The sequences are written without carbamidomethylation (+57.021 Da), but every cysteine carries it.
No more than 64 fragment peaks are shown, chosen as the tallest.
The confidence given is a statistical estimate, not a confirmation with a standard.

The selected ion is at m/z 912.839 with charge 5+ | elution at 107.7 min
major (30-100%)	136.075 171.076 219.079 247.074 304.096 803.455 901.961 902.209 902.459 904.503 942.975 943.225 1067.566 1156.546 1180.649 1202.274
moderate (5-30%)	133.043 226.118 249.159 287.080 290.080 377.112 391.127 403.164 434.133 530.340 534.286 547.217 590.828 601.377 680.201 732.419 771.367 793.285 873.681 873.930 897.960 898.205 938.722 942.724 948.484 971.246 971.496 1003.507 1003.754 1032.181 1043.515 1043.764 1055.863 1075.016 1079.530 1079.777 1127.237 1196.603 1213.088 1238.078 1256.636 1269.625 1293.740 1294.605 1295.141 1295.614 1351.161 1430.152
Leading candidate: DMGSCEIYPQTIAHNPNGRFVVVCGDGEYIIYTAMALRNK [probable, 90%]
Chemical formula: C198H307N55O61S4 | Calculated mass: 4559.1494 Da | Protein match: Coatomer subunit beta' (LOC113504086, A0A7E5WNS7) | Residues: 349-388 | Protein's organism: Trichoplusia ni | Precursor neutral mass: 4559.159 Da
Labelled peaks:
  133.043 Imm-C(cam)
  136.075 Imm-Y
  219.079 a2
  226.118 int. PQ
  247.074 b2
  290.080 int. CE
  304.096 b3
  377.112 int. SCE
  391.127 b4
  403.164 int. CEI
  434.133 int. GSCE
  530.340 y4
  534.286 y9^2
  590.828 y10^2
  601.377 y5
  680.201 b6
  732.419 y6
  793.285 b7
  803.455 y7
  904.503 y8
  948.484 y25^3
  1032.181 y27^3
  1055.863 y28^3
  1067.566 y9
  1127.237 y30^3
  1180.649 y10
  1202.274 y32^3
  1256.636 y33^3
  1293.740 y11

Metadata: The sample comes from Trichoplusia ni. Experimental condition: strain: High Five cells; material: purified recombinant human UBR4/KCMF1/CALM1 complex with copurified insect proteins; extract: HisTrap affinity and size-exclusion purification. Proteolysis was carried out with trypsin. Acquisition: HCD on Orbitrap Exploris 480.